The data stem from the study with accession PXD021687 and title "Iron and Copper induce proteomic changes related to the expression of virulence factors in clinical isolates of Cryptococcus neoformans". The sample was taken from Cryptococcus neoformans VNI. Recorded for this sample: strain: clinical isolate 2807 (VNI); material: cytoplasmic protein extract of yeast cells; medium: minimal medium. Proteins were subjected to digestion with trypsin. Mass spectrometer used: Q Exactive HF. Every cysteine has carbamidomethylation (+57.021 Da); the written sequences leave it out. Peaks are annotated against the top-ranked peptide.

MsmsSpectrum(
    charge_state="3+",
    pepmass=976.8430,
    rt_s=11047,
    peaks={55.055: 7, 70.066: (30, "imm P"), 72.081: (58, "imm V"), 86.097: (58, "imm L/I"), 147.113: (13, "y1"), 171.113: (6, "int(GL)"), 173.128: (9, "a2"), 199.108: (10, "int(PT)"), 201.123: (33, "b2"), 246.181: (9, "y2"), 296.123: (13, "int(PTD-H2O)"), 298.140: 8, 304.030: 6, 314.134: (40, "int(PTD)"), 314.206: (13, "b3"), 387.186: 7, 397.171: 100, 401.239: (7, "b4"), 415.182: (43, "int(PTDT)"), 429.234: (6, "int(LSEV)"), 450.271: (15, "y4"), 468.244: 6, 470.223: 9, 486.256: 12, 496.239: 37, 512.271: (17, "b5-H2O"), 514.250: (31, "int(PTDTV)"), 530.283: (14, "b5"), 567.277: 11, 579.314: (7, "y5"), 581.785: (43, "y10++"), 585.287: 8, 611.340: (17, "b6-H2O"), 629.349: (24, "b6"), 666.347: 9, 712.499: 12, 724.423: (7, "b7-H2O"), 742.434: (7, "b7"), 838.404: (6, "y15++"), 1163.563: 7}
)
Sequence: SLLSEVLQNVGLPTDTVPDEELEGFVK [strong]
PTMs: none | Monoisotopic mass: 2927.5015 Da | Precursor mass error: +1.9 ppm | Matched intensity: 69% | Cleavages seen: 12 of 26 | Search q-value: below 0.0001 | Protein: NEDD8-activating enzyme E1 regulatory subunit (CNAG_06219, J9VVH1) | Location: 391-417 | Neutral mass: 2927.507 Da